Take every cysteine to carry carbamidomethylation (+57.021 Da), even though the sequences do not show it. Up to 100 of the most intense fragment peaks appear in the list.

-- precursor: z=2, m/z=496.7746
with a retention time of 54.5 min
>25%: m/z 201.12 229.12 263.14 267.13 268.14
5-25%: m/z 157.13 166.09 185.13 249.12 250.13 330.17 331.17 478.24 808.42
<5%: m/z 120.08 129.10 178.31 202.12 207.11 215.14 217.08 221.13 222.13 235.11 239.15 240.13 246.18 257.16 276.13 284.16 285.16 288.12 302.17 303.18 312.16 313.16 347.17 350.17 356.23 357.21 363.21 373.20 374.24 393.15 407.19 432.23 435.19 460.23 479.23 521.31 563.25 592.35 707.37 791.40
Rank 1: AITDAFQKV - 90%
PTMs: none; Calculated mass: 991.5338 Da; Bonds covered: 6 of 8; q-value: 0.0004; Protein match: Collagen alpha-1(XV) chain (COL15A1, P39059); Location: 109-117; Observed mass: 991.535 Da; Specificity: one end was not made by the enzyme
Explained peaks:
  246.18 y2
  374.24 y3
  521.31 y4
  592.35 y5
  707.37 y6
  808.42 y7
  185.13 b2
  356.23 y3-H2O
  357.21 y3-NH3
  791.40 y7-NH3
  157.13 a2
  120.08 immonium F

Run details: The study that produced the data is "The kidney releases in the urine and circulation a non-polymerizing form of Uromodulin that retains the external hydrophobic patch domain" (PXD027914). Species: Homo sapiens. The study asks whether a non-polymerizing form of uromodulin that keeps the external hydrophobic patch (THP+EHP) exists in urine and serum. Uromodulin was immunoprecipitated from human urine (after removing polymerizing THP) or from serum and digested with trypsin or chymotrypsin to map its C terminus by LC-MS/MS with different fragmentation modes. Conditions of this sample: method: Orbitrap Fusion Lumos, chymotrypsin digest, EThcD. Enzyme: chymotrypsin. Fragmented by HCD.